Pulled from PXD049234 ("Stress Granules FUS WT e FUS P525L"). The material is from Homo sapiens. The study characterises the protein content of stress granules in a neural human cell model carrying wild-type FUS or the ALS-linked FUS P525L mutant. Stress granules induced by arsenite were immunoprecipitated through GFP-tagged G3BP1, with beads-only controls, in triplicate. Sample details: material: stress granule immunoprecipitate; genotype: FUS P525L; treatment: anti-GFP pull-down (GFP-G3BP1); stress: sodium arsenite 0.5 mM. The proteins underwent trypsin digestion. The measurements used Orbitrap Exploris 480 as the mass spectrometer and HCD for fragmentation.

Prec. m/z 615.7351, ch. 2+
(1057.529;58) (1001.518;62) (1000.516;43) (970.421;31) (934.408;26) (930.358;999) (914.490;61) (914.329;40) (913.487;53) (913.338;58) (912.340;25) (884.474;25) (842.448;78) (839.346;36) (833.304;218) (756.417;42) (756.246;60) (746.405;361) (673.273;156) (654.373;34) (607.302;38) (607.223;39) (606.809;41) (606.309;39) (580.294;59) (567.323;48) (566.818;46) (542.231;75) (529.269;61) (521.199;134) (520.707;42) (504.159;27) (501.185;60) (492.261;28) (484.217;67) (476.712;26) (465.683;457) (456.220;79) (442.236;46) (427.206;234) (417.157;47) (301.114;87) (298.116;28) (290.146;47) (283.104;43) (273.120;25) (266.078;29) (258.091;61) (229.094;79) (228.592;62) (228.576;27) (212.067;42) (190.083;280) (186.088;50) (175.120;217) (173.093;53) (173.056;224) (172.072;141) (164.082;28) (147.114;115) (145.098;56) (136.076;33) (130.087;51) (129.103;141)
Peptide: DGQPC[Carbamidomethyl]MDHDR
Confidence: 0.99
Modifications: carbamidomethylation on C5; Molecular formula: C46H71N17O19S2; Calculated monoisotopic mass: 1229.4554 Da; Error: +0.2 ppm; Matched intensity: 55%; Source protein: Leucine--tRNA ligase, cytoplasmic (LARS1, Q9P2J5); Measured neutral mass: 1229.456 Da
Peaks accounted for: {"b2+": 173.056, "y1+": 175.120, "int GQ": 186.088, "int PC[Carbamidomethyl]": 258.091, "a3+": 273.120, "b3-H2O+": 283.104, "y2+": 290.146, "b3+": 301.114, "y6++": 417.157, "y3+": 427.206, "y7++": 465.683, "int PC[Carbamidomethyl]MD": 504.159, "y8-H2O++": 520.707, "y8-NH3++": 521.199, "y4+": 542.231, "parent-NH3++": 607.223, "y5+": 673.273, "int PC[Carbamidomethyl]MDHD": 756.246, "y6+": 833.304, "y7-H2O+": 912.340, "y7-NH3+": 913.338, "y7+": 930.358}
Probable second peptide in the scan: ATSSHPNSTSLK, charge 2, m/z 615.31; its peaks: y1+ 147.114, b2+ 173.093, b5+ 484.217, y7+ 746.405, b10+ 970.421, y10+ 1057.529